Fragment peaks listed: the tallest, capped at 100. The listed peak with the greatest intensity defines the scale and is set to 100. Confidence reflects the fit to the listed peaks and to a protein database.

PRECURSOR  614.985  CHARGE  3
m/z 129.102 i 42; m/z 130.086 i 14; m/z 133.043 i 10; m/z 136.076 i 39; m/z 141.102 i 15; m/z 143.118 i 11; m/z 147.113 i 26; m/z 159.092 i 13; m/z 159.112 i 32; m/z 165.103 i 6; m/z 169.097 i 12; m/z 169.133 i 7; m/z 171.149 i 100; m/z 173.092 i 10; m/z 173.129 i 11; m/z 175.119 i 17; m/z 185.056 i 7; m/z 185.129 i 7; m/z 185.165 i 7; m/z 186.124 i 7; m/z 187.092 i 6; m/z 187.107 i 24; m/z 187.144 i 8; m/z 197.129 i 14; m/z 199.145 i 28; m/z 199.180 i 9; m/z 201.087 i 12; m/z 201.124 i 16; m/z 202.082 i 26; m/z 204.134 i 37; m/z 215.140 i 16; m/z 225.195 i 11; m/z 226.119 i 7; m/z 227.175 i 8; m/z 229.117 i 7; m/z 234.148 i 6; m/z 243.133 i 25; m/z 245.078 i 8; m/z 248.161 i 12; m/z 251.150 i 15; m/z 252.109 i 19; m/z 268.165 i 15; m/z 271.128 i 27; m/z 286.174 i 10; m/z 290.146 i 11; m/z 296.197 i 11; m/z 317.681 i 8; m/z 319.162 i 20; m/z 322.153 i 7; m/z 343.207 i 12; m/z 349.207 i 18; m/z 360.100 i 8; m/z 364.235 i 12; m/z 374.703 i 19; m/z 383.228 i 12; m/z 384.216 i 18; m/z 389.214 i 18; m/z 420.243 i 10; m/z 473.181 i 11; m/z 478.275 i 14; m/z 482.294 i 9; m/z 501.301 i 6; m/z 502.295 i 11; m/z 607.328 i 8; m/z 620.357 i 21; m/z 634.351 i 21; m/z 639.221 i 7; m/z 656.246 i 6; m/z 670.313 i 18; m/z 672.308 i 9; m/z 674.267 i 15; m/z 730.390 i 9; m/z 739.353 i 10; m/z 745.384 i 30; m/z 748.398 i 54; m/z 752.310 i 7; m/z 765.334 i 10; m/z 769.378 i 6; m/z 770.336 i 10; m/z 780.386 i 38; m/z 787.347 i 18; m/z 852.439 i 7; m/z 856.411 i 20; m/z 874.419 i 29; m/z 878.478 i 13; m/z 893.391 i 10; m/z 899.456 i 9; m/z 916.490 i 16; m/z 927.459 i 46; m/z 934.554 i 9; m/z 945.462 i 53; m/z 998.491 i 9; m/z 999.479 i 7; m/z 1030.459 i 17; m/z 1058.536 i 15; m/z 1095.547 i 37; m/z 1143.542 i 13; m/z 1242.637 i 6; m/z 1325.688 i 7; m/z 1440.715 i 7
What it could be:
1. [+42.0106]-VELLHNPAFC[+57.0215]SLATTK, high, 85%
PTMs: acetylation on the N-terminus and carbamidomethylation on C10; Monoisotopic mass: 1841.9346 Da; Explained intensity: 34%; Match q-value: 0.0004; Protein's organism: Homo sapiens; Residues whose order the peaks leave open: V1-E2, L4-H5, S11-L12
Peak assignments: y(1)-H2O = 129.102 | y(1)-NH3 = 130.086 | immonium C(cam) = 133.043 | y(1) = 147.113 | a(2) = 243.133 | y(2) = 248.161 | int LAT-H2O = 268.165 | b(2) = 271.128 | int LAT = 286.174 | b(5)^2 = 317.681 | y(3) = 349.207 | int LLH = 364.235 | b(6)^2 = 374.703 | b(3) = 384.216 | y(4) = 420.243 | int LLHN = 478.275 | y(6) = 620.357 | b(5) = 634.351 | b(6)-H2O = 730.390 | b(13)-NH3^2 = 739.353 | b(6) = 748.398 | y(7) = 780.386 | b(8)-NH3 = 899.456 | b(8) = 916.490 | y(8) = 927.459 | y(9) = 998.491 | y(10) = 1095.547

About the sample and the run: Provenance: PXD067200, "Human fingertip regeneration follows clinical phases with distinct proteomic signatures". In terms of species, the sample is from Homo sapiens. The sample: material: wound fluid; clinical group: fingertip amputation wound; treatment: silicone finger cap. The digest was prepared with trypsin. The spectra were recorded on Q Exactive HF.